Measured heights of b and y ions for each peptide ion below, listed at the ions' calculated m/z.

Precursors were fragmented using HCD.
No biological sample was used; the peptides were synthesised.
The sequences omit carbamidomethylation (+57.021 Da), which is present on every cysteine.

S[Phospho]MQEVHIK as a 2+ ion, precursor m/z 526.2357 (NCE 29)
[147.113, 579] [y1]
[260.197, 360] [y2]
[377.216, 190] [y6^2]
[397.256, 390] [y3]
[442.737, 100] [y7^2]
[496.324, 310] [y4]
[625.367, 999] [y5]
[753.425, 959] [y6]
[884.466, 190] [y7]

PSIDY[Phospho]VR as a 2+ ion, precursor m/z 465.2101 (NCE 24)
[175.119, 40] [y1]
[185.092, 380] [b2]
[274.187, 30] [y2]
[298.176, 40] [b3]
[373.168, 40] [y5^2]
[413.203, 90] [b4]
[416.684, 10] [y6^2]
[517.217, 170] [y3]
[632.244, 470] [y4]
[656.233, 20] [b5]
[745.328, 679] [y5]
[755.301, 30] [b6]
[832.360, 999] [y6]

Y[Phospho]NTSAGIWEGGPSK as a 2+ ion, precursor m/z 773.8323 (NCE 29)
[147.113, 40] [y1]
[331.198, 160] [y3]
[358.080, 779] [b2]
[388.219, 130] [y4]
[445.241, 410] [y5]
[459.128, 320] [b3]
[574.283, 390] [y6]
[595.296, 20] [y12^2]
[760.362, 999] [y7]
[787.302, 60] [b7]
[873.446, 180] [y8]
[930.468, 959] [y9]
[1001.505, 569] [y10]
[1088.537, 589] [y11]
[1189.585, 370] [y12]

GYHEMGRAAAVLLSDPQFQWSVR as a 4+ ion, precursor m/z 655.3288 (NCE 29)
[175.119, 140] [y1]
[274.187, 70] [y2]
[338.182, 30] [y5^2]
[358.151, 90] [b3]
[361.219, 250] [y3]
[411.716, 70] [y6^2]
[475.746, 20] [y7^2]
[487.219, 120] [b9^2]
[522.738, 410] [b10^2]
[524.272, 749] [y8^2]
[547.299, 609] [y4]
[556.944, 10] [b16^3]
[572.272, 999] [b11^2]
[581.786, 50] [y9^2]
[618.234, 30] [b5]
[628.814, 879] [b12^2]
[648.653, 20] [b18^3]
[675.357, 519] [y5]
[685.356, 260] [b13^2]
[711.374, 20] [y19^3]
[728.872, 130] [b14^2]
[754.388, 20] [y20^3]
[786.385, 559] [b15^2]
[822.426, 729] [y6]
[823.438, 350] [y14^2]
[834.912, 60] [b16^2]
[898.941, 90] [b17^2]
[902.394, 20] [b8]
[950.484, 130] [y7]
[972.475, 20] [b18^2]
[1044.468, 80] [b10]
[1047.537, 180] [y8]
[1143.536, 170] [b11]
[1162.564, 10] [y9]
[1249.596, 20] [y10]
[1256.620, 60] [b12]
[1369.704, 30] [b13]
[1571.763, 50] [b15]

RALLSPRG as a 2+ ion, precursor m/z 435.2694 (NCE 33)
[228.146, 30] [b2]
[329.193, 130] [y3]
[341.230, 90] [b3]
[397.753, 400] [b7^2]
[416.225, 200] [y4]
[454.314, 290] [b4]
[529.309, 290] [y5]
[541.346, 999] [b5]
[638.398, 50] [b6]
[642.393, 549] [y6]
[713.430, 739] [y7]